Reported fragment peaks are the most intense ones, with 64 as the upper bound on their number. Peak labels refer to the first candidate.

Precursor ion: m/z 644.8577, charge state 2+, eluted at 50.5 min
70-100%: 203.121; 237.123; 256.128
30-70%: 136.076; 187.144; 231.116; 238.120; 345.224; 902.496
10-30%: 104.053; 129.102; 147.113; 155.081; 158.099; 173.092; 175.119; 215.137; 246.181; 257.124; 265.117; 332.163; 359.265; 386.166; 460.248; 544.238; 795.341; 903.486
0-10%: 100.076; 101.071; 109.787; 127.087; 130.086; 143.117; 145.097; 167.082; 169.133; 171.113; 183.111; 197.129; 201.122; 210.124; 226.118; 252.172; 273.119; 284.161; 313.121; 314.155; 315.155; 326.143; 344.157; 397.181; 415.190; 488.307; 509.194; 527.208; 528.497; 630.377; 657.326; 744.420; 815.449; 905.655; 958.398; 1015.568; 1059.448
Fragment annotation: 147.113 y1, 246.181 y2, 359.265 y3, 488.307 y4, 630.377 y6, 744.420 y7, 815.449 y8, 902.496 y9, 1015.568 y10, 173.092 b2, 129.102 y1-H2O, 130.086 y1-NH3, 155.081 b2-H2O, 256.128 b3-H2O, 145.097 a2, 257.124 internal ANA, 273.119 internal SAN, 344.157 internal SANA, 386.166 internal NAAE
Best hit: ATTISANAAEIVK
How sure: 99%
Elemental formula: C55H97N15O20 | Calculated monoisotopic mass: 1287.7034 Da | Share of listed intensity explained: 29% | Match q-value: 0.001 | Protein: Allophycocyanin (apcB, A0A078K4M9) | Precursor neutral mass: 1287.701 Da | Peptide ends: one end was not made by the enzyme | Stretches of unproven order: A1-T2

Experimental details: Biological source: Phormidium rubidum A09DM. The sample: strain: A09DM; material: purified phycocyanin; extract: Trypsin/Lys-C digest. Protein cleavage by trypsin. Instrument = Q Exactive.